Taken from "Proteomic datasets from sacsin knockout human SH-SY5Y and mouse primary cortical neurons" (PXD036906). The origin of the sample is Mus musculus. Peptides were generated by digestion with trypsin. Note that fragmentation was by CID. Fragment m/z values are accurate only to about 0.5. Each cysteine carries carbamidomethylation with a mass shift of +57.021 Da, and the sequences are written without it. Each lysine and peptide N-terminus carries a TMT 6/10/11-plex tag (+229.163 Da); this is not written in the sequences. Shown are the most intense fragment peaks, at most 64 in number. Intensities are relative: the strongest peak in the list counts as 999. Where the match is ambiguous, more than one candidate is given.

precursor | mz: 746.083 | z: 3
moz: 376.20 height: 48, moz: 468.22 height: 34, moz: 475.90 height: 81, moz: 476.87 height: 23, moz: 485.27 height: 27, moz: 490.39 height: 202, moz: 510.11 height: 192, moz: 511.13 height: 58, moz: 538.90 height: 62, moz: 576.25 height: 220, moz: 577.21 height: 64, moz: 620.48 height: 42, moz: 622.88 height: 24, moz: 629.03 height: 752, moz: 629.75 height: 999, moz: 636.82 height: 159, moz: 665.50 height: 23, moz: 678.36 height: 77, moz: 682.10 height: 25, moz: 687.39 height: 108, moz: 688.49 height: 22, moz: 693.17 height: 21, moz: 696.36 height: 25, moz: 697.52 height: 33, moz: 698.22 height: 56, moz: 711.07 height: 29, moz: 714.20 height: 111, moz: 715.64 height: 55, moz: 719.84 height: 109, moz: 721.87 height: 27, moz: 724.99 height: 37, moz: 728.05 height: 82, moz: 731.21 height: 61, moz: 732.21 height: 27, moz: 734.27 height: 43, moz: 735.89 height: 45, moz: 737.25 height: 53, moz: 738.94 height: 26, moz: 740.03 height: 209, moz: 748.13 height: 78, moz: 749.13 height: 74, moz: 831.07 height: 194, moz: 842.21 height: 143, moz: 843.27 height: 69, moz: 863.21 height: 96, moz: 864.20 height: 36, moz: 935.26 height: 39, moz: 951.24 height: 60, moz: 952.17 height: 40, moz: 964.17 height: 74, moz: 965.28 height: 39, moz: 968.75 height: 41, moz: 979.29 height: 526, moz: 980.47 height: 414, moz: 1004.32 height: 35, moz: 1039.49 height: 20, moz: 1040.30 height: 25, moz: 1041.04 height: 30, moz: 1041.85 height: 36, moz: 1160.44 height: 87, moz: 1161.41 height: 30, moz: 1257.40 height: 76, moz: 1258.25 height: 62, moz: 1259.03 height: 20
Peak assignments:
* 576.25 = y3+
* 748.13 = y5+
* 863.21 = y6+
* 1160.44 = y9+
* 1257.40 = y10+
* 629.75 = y10++
* 714.20 = b5+
* 842.21 = b6+
* 979.29 = b7+
* 490.39 = b7++
* 636.82 = b10++
* 687.39 = b11++
* 831.07 = b14++
* 731.21 = y5-NH3+
* 740.03 = prec-H2O+++
* 577.21 = y3+ isotope
* 732.21 = y5-NH3+ isotope
* 843.27 = b6+ isotope
* 864.20 = y6+ isotope
* 980.47 = b7+ isotope
* 1161.41 = y9+ isotope
* 1258.25 = y10+ isotope
Candidate: AALTQQHPPVTN(deam)GDTVK (0.85); alternatively something unlisted (0.15)
Mods: deamidation on N12 | Chemical formula: C92[13C]8H164N24[15N]2O31 | Theoretical neutral mass: 2235.2265 Da | Intensity explained: 60% | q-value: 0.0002 | Protein: Cyclic AMP-dependent transcription factor ATF-2 (Atf2, P16951) | Protein positions: 262-278 | Organism: Mus musculus | Neutral mass: 2235.227 Da